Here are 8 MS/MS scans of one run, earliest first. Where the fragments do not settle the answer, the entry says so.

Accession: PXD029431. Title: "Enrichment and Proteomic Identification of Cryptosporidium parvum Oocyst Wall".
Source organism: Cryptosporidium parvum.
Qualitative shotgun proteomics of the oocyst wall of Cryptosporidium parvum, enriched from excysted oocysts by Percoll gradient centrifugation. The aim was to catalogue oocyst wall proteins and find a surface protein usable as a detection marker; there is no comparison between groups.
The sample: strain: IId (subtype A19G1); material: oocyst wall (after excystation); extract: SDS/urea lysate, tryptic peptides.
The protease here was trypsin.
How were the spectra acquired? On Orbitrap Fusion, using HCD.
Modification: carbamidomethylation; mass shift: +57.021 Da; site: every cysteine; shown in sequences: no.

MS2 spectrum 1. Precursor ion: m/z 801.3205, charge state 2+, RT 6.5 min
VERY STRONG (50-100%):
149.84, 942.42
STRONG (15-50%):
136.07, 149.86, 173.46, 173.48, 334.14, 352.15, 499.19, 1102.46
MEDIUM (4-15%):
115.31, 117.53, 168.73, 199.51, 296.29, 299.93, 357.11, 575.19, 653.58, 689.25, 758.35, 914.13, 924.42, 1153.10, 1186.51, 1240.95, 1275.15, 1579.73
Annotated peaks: [(942.42, "y(10)"), (136.07, "immonium Y"), (1102.46, "y(11)"), (334.14, "b(3)-18"), (352.15, "b(3)"), (499.19, "b(4)"), (758.35, "y(8)"), (924.42, "y(10)-18")]
Match: TSYM(ox)CPSGTSDGHGK via the M+1 peak - fairly confident, 85%
Taxon: Cryptosporidium parvum
Measured neutral mass: 1600.626 Da (M+1 peak)

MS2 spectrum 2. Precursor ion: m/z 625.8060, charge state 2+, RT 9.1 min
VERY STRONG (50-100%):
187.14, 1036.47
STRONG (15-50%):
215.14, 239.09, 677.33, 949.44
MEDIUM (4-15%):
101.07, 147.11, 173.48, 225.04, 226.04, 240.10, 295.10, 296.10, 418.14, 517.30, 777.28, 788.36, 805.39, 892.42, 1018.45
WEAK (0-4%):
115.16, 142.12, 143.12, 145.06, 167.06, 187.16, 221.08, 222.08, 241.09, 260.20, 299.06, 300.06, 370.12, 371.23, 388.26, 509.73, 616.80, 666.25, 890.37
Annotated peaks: [(187.14, "a(2)"), (1036.47, "y(9)"), (949.44, "y(8)"), (215.14, "b(2)"), (677.33, "y(5)"), (892.42, "y(7)"), (147.11, "y(1)"), (1018.45, "y(9)-18"), (805.39, "y(6)"), (418.14, "QCE internal"), (788.36, "y(6)-17"), (101.07, "immonium Q"), (517.30, "y(4)"), (509.73, "y(9)-18(2+)"), (616.80, "prec-18(2+)"), (388.26, "y(3)"), (145.06, "SG internal"), (371.23, "y(3)-17"), (260.20, "y(2)")]
Match: TLSGSQCEQIK - confident, 99%
Precursor mass error: +0.2 ppm
Measured neutral mass: 1249.597 Da
Cleavage: one end was not made by the enzyme

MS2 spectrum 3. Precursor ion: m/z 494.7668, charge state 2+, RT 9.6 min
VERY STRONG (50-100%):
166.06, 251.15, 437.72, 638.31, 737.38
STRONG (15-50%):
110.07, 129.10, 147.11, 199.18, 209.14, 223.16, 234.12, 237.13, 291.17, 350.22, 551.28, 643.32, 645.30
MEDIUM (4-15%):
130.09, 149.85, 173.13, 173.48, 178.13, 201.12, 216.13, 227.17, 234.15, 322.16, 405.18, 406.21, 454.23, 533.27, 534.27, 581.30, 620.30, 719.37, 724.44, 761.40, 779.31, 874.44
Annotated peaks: [(737.38, "y(7)"), (437.72, "y(8)(2+)"), (251.15, "b(2)"), (638.31, "y(6)"), (551.28, "y(5)"), (110.07, "immonium H"), (223.16, "a(2)"), (237.13, "HV internal"), (291.17, "y(3)"), (350.22, "b(3)"), (209.14, "HV-28 internal"), (129.10, "y(1)-18"), (147.11, "y(1)"), (719.37, "y(7)-18"), (874.44, "y(8)"), (454.23, "y(4)"), (216.13, "y(2)-18"), (130.09, "y(1)-17"), (405.18, "SPYG internal"), (234.15, "y(2)"), (620.30, "y(6)-18"), (534.27, "y(5)-18+i"), (533.27, "y(5)-18")]
Match: IHVSPYGSK via the M+1 peak - confident, 99%
Measured neutral mass: 987.519 Da (M+1 peak)

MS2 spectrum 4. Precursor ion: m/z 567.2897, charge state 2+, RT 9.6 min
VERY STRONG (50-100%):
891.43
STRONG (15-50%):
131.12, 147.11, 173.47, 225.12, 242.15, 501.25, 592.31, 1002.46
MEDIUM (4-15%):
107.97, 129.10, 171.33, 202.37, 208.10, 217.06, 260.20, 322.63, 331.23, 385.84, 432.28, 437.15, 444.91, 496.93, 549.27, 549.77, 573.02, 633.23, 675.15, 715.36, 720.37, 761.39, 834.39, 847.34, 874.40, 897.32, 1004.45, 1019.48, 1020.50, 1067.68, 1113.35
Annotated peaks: [(891.43, "y(8)"), (242.15, "b(2)"), (1002.46, "y(9)-17"), (225.12, "b(2)-17"), (147.11, "y(1)"), (592.31, "y(5)"), (501.25, "y(9)-18(2+)"), (720.37, "y(6)"), (432.28, "y(4)"), (331.23, "y(3)"), (260.20, "y(2)"), (129.10, "y(1)-18"), (874.40, "y(8)-17"), (1019.48, "y(9)")]
Match: LQGNQCTALK via the M+1 peak - fairly confident, 90%
Measured neutral mass: 1132.565 Da (M+1 peak)

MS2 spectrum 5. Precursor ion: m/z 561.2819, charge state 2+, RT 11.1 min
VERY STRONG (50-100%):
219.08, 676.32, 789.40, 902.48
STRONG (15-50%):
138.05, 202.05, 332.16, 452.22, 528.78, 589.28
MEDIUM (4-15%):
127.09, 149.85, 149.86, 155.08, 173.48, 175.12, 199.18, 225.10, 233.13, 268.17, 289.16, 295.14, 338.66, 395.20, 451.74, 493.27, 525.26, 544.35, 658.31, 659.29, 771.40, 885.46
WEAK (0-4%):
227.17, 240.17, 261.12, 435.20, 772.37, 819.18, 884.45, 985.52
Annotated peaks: [(676.32, "y(5)"), (902.48, "y(7)"), (789.40, "y(6)"), (219.08, "b(2)"), (528.78, "prec-64(2+)"), (589.28, "y(4)"), (332.16, "b(3)"), (452.22, "y(3)"), (268.17, "b(3)-64"), (155.08, "b(2)-64"), (338.66, "y(5)(2+)"), (451.74, "y(7)(2+)"), (289.16, "y(2)"), (175.12, "y(1)"), (659.29, "y(5)-17"), (525.26, "y(8)(2+)"), (395.20, "y(6)(2+)"), (493.27, "y(8)-64(2+)"), (295.14, "y(4)(2+)"), (885.46, "y(7)-17"), (658.31, "y(5)-18"), (233.13, "M(ox)L-28 internal"), (225.10, "SH internal"), (435.20, "y(3)-17"), (772.37, "y(6)-17"), (985.52, "y(8)-64"), (261.12, "M(ox)L internal")]
Match: AM(ox)LLSHYNR via the M+1 peak - confident, 99%
Taxon: Cryptosporidium parvum
Measured neutral mass: 1120.549 Da (M+1 peak)

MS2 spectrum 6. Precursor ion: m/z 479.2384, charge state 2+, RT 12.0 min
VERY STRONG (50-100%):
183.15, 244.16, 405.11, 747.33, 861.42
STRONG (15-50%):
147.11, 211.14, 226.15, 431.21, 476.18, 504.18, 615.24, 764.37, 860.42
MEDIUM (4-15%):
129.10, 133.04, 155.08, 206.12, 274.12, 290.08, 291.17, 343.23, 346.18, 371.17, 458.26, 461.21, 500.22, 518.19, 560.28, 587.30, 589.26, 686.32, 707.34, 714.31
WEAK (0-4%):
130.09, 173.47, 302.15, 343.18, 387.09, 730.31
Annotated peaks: [(244.16, "y(2)"), (183.15, "a(2)"), (747.33, "y(6)"), (405.11, "CED internal"), (615.24, "b(5)"), (860.42, "y(7)"), (504.18, "CEDV internal"), (211.14, "b(2)"), (226.15, "y(2)-18"), (147.11, "y(1)"), (343.23, "y(3)"), (129.10, "y(1)-18"), (371.17, "b(3)"), (518.19, "ICED internal"), (290.08, "CE internal"), (714.31, "b(6)"), (686.32, "a(6)"), (587.30, "y(5)"), (500.22, "b(4)"), (274.12, "IC internal"), (133.04, "immonium C(cam)"), (458.26, "y(4)"), (130.09, "y(1)-17"), (387.09, "CED-18 internal"), (343.18, "a(3)"), (730.31, "y(6)-17")]
Match: PICEDVPK - confident, 99%
Precursor mass error: -1.5 ppm
Measured neutral mass: 956.462 Da

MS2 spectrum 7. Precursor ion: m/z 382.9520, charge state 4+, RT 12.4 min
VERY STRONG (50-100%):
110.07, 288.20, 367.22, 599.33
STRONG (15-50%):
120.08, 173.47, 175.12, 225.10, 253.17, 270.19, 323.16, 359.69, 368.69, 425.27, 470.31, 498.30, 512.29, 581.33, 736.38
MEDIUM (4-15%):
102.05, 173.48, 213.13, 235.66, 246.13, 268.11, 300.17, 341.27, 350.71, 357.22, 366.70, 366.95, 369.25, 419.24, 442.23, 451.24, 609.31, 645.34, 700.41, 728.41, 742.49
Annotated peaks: [(110.07, "immonium H"), (599.33, "y(5)"), (288.20, "y(2)"), (120.08, "immonium F"), (498.30, "b(4)"), (253.17, "b(2)-17"), (175.12, "y(1)"), (368.69, "y(6)(2+)"), (270.19, "b(2)"), (512.29, "y(4)"), (359.69, "y(6)-18(2+)"), (470.31, "a(4)"), (425.27, "y(3)"), (225.10, "HS internal"), (736.38, "y(6)"), (341.27, "a(3)"), (366.70, "prec-64(4+)"), (300.17, "y(5)(2+)"), (213.13, "y(3)(2+)"), (246.13, "y(6)(3+)"), (366.95, "prec-64(4+)+i"), (102.05, "immonium E"), (728.41, "b(6)-64"), (645.34, "b(5)"), (442.23, "y(7)(2+)")]
Match: IRVEM(ox)FHSSHLR via the M+1 peak - confident, 99%
Taxon: Cryptosporidium parvum
Measured neutral mass: 1527.779 Da (M+1 peak)

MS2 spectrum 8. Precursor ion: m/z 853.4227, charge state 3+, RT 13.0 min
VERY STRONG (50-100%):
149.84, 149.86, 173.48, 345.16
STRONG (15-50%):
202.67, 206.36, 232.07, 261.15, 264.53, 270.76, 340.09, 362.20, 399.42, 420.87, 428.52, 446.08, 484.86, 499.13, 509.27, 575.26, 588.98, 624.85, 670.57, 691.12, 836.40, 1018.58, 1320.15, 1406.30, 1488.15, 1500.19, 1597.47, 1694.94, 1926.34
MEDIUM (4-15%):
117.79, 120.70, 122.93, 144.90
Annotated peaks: [(362.20, "y(3)"), (509.27, "y(4)"), (261.15, "y(2)")]
Match: VEFPVAISSSSSEEVLDNTGFTNK via the M+1 peak - tentative, 55%; or NTFIVEFHEKHSIGTINDSQNK - doubtful, 10%
Measured neutral mass: 2557.246 Da (M+1 peak)